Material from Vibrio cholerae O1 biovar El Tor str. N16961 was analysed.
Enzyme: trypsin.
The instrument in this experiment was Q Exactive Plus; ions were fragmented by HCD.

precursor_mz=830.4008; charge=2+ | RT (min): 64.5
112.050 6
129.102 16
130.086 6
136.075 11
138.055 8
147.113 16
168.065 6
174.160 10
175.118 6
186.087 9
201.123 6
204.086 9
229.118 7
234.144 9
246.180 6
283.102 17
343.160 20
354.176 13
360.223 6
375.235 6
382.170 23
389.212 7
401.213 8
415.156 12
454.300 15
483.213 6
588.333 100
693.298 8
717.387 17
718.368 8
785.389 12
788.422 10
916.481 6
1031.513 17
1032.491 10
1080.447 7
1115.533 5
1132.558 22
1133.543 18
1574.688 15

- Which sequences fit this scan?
  1. ANNDLTDQASLQNGAK 99%

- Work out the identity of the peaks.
  y1-H2O	129.102
y1-NH3	130.086
y1	147.113
b2	186.087
y2-NH3	201.123
b3-NH3	283.102
NDL internal	343.160
y4	389.212
b4	415.156
y7	717.387
y8	788.422
y9	916.481
y10	1031.513
y11-NH3	1115.533
y11	1132.558

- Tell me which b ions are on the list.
  b2 and b4.